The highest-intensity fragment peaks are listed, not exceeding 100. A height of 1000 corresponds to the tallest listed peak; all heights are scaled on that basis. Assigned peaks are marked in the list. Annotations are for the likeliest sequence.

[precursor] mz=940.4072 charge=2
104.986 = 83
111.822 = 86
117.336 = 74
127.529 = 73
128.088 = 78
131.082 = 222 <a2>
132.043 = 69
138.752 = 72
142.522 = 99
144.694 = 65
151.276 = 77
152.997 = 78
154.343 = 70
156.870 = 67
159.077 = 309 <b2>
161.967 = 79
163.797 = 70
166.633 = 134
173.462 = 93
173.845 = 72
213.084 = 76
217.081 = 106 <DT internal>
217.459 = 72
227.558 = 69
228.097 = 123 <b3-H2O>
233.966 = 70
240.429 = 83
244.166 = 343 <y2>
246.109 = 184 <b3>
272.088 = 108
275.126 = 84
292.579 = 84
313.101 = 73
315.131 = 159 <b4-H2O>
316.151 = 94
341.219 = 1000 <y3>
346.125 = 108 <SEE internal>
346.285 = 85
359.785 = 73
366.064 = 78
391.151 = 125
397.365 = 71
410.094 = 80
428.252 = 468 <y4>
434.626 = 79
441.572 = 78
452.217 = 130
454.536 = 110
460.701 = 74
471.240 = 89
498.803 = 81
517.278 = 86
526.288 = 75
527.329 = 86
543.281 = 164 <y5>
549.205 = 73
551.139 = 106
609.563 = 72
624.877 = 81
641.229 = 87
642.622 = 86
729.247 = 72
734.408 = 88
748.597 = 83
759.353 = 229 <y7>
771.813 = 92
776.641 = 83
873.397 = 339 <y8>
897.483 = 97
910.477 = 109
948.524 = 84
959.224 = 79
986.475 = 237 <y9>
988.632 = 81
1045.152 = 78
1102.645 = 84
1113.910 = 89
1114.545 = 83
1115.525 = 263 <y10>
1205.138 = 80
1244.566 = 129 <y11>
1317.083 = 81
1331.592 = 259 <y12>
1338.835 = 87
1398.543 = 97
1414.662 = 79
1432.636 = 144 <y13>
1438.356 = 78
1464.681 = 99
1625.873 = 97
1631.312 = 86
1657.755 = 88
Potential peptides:
  SASSDTSEELNSQ(deam)DSPPK (probable, 95%)
Modifications: deamidation on Q13
Precursor mass error: +1.7 ppm
Explained intensity: 43%
Bond coverage: 13 of 17
Protein: Na(+)/H(+) exchange regulatory cofactor NHE-RF1 (NHERF1, O14745)
Protein positions: 288-305
Taxon: Homo sapiens
Precursor neutral mass: 1878.800 Da

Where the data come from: Sample species: Homo sapiens. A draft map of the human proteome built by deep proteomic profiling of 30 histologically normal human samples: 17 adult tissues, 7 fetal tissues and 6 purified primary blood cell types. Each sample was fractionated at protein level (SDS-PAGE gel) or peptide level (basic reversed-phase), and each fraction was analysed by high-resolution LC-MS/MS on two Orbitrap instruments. Sample conditions: clinical group: histologically normal; time: adult; material: kidney; extract: basic reversed-phase peptide fractionation; method: basic reversed-phase fractionation, LTQ Orbitrap Velos; fraction: 19. Proteins were digested with trypsin. Fragmentation = HCD.